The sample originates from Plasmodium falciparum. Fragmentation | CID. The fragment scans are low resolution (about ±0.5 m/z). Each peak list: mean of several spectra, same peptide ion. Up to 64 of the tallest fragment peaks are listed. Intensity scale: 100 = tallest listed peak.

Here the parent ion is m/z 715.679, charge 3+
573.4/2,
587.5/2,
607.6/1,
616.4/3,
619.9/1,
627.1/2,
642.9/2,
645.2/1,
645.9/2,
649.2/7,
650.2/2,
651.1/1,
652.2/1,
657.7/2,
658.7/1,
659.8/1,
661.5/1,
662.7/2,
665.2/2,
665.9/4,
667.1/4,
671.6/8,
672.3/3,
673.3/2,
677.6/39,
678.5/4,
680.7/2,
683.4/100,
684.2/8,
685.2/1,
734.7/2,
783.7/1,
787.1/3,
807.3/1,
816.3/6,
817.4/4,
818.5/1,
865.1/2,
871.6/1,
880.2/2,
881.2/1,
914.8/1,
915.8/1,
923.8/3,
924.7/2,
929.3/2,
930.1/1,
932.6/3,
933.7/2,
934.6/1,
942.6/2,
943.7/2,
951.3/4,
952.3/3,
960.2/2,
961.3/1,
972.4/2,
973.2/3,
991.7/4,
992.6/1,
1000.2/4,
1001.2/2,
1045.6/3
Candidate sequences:
#1 NSSKYS[Phospho]PQKLDEDKNAIK (95%)
PTMs: phosphorylation on S6 | Elemental formula: C88H146N25O35P | Explained intensity: 55% | Backbone bonds with an ion: 6 of 17 | Residues whose order the peaks leave open: S2-Q8, D11-D13, K14-I17
Annotated peaks:
573.4 y5
932.6 y8
1045.6 y9
587.5 y10^2+
677.6 y17^3+
972.4 b8
1000.2 b17^2+
683.4 parent-H3PO4^3+
933.7 y8 isotope